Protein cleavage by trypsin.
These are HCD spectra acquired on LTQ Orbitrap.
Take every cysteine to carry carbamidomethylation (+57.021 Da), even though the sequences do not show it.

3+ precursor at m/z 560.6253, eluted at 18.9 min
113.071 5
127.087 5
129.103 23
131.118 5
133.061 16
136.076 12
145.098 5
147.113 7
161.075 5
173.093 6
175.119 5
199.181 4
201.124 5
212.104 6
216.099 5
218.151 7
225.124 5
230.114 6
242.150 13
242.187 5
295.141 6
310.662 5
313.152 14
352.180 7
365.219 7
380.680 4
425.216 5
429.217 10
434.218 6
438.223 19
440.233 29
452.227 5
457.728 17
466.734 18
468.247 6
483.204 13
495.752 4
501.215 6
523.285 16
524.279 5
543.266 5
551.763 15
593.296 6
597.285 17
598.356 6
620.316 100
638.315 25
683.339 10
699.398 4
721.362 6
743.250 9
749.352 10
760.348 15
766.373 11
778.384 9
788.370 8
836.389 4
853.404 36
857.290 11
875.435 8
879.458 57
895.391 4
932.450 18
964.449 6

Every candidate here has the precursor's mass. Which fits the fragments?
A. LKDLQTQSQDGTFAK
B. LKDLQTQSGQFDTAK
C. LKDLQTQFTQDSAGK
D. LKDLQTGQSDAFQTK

Candidate A: LKDLQTQSQDGTFAK.

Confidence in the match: 0.99
Ions assigned:
| m/z | ion |
|---|---|
| 129.103 | y1-18 |
| 147.113 | y1 |
| 201.124 | y2-17 |
| 218.151 | y2 |
| 225.124 | y4-17(2+) |
| 242.187 | b2 |
| 365.219 | y3 |
| 523.285 | y5 |
| 598.356 | b5 |
| 638.315 | y6 |
| 699.398 | b6 |
| 749.352 | y7-17 |
| 766.373 | y7 |
| 853.404 | y8 |
Another precursor seems to contribute: GMGPGTPAGYGR, 2+, precursor 560.76. Ions: y1 175.119, y4 452.227, b6 501.215, y6 620.316, y7 721.362, y8 778.384, y9 875.435